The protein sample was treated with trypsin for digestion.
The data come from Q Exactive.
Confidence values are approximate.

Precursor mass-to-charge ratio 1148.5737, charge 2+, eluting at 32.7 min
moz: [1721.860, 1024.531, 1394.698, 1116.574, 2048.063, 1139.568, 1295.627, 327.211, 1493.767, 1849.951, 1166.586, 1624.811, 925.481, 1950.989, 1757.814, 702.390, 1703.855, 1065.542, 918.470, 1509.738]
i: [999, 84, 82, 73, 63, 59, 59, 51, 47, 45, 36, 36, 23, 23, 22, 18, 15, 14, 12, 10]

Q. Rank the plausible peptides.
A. M[Oxidation]TPTKPMVVETFSEYPPLGR, 99%

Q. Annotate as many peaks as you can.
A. y6 at 702.39; y8 at 918.47; y9 at 1065.54; y10 at 1166.59; y11 at 1295.63; y12 at 1394.70; y13 at 1493.77; y14 at 1624.81; y15 at 1721.86; y16 at 1849.95; y16++ at 925.48; y17 at 1950.99; y18 at 2048.06; y18++ at 1024.53; b15 at 1757.81; y15-H2O at 1703.86; precursor-CH4SO++ at 1116.57; precursor-H2O++ at 1139.57

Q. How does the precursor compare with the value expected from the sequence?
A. Calculated m/z 1148.5712 implies an error of +2.1 ppm.